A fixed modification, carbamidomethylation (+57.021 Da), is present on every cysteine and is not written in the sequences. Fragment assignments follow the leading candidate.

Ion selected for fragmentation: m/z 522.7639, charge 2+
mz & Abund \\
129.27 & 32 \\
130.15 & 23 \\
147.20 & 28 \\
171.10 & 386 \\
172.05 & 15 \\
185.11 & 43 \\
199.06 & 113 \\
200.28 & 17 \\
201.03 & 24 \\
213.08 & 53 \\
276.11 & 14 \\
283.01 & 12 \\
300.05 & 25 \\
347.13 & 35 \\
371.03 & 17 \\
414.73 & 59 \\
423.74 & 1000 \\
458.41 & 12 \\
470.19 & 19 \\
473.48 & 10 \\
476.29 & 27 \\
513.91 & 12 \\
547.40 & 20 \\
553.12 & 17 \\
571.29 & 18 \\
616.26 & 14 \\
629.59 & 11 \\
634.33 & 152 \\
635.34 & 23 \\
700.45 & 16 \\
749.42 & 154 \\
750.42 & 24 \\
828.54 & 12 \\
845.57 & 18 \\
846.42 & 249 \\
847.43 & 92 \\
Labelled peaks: [(423.74, "y8++"), (171.10, "a2"), (846.42, "y8"), (749.42, "y7"), (634.33, "y6"), (199.06, "b2"), (847.43, "y8 isotope"), (414.73, "y8-H2O++"), (347.13, "y3"), (129.27, "y1-H2O"), (147.20, "y1"), (476.29, "y4"), (750.42, "y7 isotope"), (635.34, "y6 isotope"), (547.40, "y5")]
Candidate: VVPDSAEAEK - secure, 99%
Mods: none
Monoisotopic mass: 1043.5135 Da
Mass error: -0.2 ppm
Share of listed intensity explained: 86%
Residues whose order the peaks leave open: A8-E9

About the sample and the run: The sample was taken from Methylorubrum extorquens PA1. The sample: strain: PA1; material: bacterial cells. Digested with trypsin. Tandem mass spectra were obtained on Orbitrap Fusion by means of HCD fragmentation. Fragment tolerance: 0.5 m/z.